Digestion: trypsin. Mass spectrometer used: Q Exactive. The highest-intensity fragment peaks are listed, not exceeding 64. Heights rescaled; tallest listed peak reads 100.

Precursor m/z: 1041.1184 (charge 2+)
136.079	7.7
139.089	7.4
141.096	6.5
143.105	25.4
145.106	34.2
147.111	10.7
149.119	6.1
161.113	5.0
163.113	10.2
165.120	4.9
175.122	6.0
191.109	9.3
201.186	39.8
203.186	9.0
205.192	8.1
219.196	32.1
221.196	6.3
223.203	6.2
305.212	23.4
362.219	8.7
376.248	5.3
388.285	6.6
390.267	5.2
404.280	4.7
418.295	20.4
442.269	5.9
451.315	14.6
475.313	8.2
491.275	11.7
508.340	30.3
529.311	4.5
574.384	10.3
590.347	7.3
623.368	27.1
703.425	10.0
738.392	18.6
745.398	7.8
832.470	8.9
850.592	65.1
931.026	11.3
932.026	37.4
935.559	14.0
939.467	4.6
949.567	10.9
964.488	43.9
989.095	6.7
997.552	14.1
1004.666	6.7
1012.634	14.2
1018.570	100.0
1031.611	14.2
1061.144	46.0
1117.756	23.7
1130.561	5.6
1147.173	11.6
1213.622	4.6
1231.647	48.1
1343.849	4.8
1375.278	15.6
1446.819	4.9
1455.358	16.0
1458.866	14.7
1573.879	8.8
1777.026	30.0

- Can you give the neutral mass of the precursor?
  In daltons, 2080.222, from (m/z − 1.00728) × 2.

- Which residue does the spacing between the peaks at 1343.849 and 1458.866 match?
  Delta = 115.017; match: asparagine (N) with deamidation (residue mass 115.027).

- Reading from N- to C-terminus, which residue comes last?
  K, lysine.

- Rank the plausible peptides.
  * [iTRAQ8plex]-LK[iTRAQ8plex]PGIPQ[Deamidated]N[Deamidated]DGK[iTRAQ8plex] - 0.98

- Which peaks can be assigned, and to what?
  305.212 -> tag ion | 418.295 -> b1 | 451.315 -> y1 | 508.340 -> y2 | 623.368 -> y3 | 738.392 -> y4 | 832.470 -> y10++ | 850.592 -> b2 | 964.488 -> y6 | 1004.666 -> b4 | 1117.756 -> b5 | 1213.622 -> y9-H2O | 1231.647 -> y9 | 1343.849 -> b7 | 1458.866 -> b8 | 1573.879 -> b9